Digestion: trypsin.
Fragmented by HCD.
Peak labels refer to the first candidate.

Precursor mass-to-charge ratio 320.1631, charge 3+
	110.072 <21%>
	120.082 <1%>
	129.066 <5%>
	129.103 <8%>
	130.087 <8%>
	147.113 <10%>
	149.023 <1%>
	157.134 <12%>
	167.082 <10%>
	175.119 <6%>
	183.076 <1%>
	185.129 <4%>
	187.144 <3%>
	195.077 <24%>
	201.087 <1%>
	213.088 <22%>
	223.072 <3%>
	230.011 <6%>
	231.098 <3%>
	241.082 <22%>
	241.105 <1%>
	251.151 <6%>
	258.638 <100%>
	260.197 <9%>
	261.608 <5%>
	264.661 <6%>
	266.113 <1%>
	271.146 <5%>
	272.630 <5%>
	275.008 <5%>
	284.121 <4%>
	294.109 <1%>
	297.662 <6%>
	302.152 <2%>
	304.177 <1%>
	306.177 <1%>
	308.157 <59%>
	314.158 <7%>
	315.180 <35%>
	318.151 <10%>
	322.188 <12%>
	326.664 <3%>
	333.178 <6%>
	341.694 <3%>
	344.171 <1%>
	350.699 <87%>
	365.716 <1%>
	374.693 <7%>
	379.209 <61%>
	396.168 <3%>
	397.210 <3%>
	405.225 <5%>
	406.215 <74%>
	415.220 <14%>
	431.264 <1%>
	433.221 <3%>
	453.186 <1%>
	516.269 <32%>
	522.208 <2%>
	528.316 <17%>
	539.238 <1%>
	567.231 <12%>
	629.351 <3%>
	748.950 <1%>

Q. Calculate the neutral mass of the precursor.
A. 957.467 Da, found by subtracting 1.00728 from the m/z and multiplying the difference by 3.

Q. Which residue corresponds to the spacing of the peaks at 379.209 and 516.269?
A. For a gap of 137.060, the match is histidine (H), with residue mass 137.059.

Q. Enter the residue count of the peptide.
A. It contains 8 residues.

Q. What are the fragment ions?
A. 175.12 (y1 +R), 322.19 (y2 +F), 379.21 (y3 +G), 516.27 (y4 +H), 258.64 (y4^2), 629.35 (y5 +L), 315.18 (y5^2), 350.70 (y6^2 +A), 415.22 (y7^2 +E), 304.18 (y2-H2O), 406.22 (y7-H2O^2), 241.08 (b2-H2O), 231.10 (a2), 314.16 (parent-H2O^3), 157.13 (AL-CO internal), 183.08 (EA-H2O internal), 185.13 (AL internal), 201.09 (EA internal), 251.15 (LH internal), 110.07 (immonium H), 120.08 (immonium F)

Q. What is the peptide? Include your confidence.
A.
- EEALHGFR [99%]

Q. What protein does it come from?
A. Protein broad-minded (TBC1D32, Q96NH3), residues 1219 to 1226.

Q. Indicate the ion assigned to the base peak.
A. The ion at m/z 258.638 is y4^2, corresponding to the last 4 residues (HGFR), charge 2+.

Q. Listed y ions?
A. y1, y2, y3, y4, y5, y6 and y7.